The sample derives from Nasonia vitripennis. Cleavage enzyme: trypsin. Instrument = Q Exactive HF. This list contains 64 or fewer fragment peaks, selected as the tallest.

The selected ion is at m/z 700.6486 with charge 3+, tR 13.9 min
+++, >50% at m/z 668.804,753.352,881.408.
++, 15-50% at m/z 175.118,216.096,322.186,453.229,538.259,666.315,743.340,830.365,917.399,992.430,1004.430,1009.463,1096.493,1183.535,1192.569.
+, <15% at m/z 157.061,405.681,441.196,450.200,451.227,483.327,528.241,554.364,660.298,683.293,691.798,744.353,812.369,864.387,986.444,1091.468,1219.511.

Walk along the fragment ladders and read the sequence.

With a charge of 3+, the precursor at m/z 700.6486 amounts to 2098.924 Da as a neutral molecule.

y series | from C-terminus | start H2O + H+ (19.018):
y1 175.118: +156.100 = R
y2 322.186: +147.068 = F
y3 451.227: +129.041 = E
y4 538.259: +87.032 = S
y5 666.315: +128.056 = Q
y6 753.352: +87.037 = S
y7 881.408: +128.056 = Q
y8 1009.463: +128.055 = Q
y9 1096.493: +87.030 = S
y10 1183.535: +87.042 = S
From the final y ion to the full peptide (MH+): 916.40 = a gap (residues unknown)

b ladder (N-terminus first), start = proton (1.007):
b 528.241: +527.234 = a gap (residues unknown)
b 743.340: +215.099 = a mass that would fit N + T, or Q + S
b 830.365: +87.025 = S
b 917.399: +87.034 = S
b 1004.430: +87.031 = S
b 1091.468: +87.038 = S
b 1219.511: +128.043 = Q

Putting the steps together: <gap 527.234><gap 215.099>SSSSQQSQSEFR. This is not a full sequence.

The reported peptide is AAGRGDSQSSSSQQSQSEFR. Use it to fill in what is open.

AAGRGD accounts for the 527.234 gap (calc. 527.245).
SQ accounts for the 215.099 gap (calc. 215.091).
Calculated mass 2098.926 Da; observed 2098.924 Da.

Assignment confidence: 0.99
Assignments: y1 = 175.118 | y2 = 322.186 | y3 = 451.227 | y4 = 538.259 | y5 = 666.315 | y6 = 753.352 | y7 = 881.408 | y8 = 1009.463 | y9 = 1096.493 | y10 = 1183.535 | b6 = 528.241 | b8 = 743.340 | b9 = 830.365 | b10 = 917.399 | b11 = 1004.430 | b12 = 1091.468 | b13 = 1219.511 | y7-NH3 = 864.387 | y8-NH3 = 992.430 | b9-H2O = 812.369 | b10-H2O++ = 450.200 | int. SQ = 216.096